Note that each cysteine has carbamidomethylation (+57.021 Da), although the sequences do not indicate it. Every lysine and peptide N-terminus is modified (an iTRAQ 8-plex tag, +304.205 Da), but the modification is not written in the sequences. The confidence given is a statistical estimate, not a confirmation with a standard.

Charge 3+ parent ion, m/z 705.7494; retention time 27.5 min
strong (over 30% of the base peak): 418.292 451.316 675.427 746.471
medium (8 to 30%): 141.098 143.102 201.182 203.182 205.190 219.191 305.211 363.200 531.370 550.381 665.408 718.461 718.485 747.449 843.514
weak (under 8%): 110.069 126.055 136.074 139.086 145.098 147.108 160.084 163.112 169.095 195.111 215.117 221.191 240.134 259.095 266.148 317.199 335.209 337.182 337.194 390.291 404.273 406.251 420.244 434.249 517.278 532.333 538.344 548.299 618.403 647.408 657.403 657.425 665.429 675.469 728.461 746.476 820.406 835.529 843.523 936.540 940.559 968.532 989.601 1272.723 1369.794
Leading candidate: LLSGAPPPAATGLDVK - 99%
Precursor mass error: -14.0 ppm
Bond coverage: 12 of 15
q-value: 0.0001
Order not fixed by the main ion series: P8-A10, G12-L13
Fragment annotation: internal AP 169.095; internal PP 195.111; internal PAA 240.134; internal APP 266.148; tag ion 305.211; internal PPAA 337.182; internal APPP 363.200; a1 390.291; b1 418.292; y1 451.316; b2 531.370; y2 550.381; b3 618.403; y3-H2O 647.408; b4-H2O 657.425; y3 665.408; b4 675.427; b5-H2O 728.461; b5 746.471; y5 835.529; b6 843.523; y6 936.540; b7 940.559; y7-H2O 989.601; y10 1272.723; y11 1369.794

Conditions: The sample was sourced from Arachis hypogaea. Protease for the digest: trypsin. Spectra from TripleTOF 5600.